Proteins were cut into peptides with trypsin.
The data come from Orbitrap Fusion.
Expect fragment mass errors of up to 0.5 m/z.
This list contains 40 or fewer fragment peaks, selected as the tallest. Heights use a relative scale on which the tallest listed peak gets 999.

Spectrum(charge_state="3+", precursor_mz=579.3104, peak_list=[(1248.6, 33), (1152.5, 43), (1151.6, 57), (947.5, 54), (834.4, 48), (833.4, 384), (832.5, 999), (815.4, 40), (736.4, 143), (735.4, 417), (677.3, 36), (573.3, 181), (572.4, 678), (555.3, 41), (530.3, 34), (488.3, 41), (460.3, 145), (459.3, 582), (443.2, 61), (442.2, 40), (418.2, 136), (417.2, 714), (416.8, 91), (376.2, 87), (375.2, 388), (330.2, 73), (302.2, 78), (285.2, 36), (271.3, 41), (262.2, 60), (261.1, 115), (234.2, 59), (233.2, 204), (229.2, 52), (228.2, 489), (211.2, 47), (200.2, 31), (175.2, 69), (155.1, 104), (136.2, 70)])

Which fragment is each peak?
832.5 [y7], 417.2 [y7^2], 572.4 [y5], 459.3 [y4], 228.2 [b2], 735.4 [y6], 375.2 [b3], 833.4 [y7 isotope], 573.3 [y5 isotope], 460.3 [y4 isotope], 736.4 [y6 isotope], 376.2 [b3 isotope], 136.2 [immonium Y], 175.2 [y1], 1151.6 [y10], 947.5 [y8], 211.2 [b2-17], 1152.5 [y10 isotope], 555.3 [y5-17], 488.3 [b4], 271.3 [y2-17], 815.4 [y7-17], 442.2 [y4-17], 1248.6 [y11], 200.2 [a2]

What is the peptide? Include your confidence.
#1 INFIPGFDPYIGNIR, probability 99%

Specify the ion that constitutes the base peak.
The ion y7 gives the peak at m/z 832.5; it corresponds to the last 7 residues (PYIGNIR), charge 1+.

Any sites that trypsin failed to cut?
Missed cleavages: none.

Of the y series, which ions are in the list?
y1, y4, y5, y6, y7, y8, y10 and y11.

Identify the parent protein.
Nitrogenase molybdenum-iron protein beta chain (nifK, O84930), residues 220 to 234.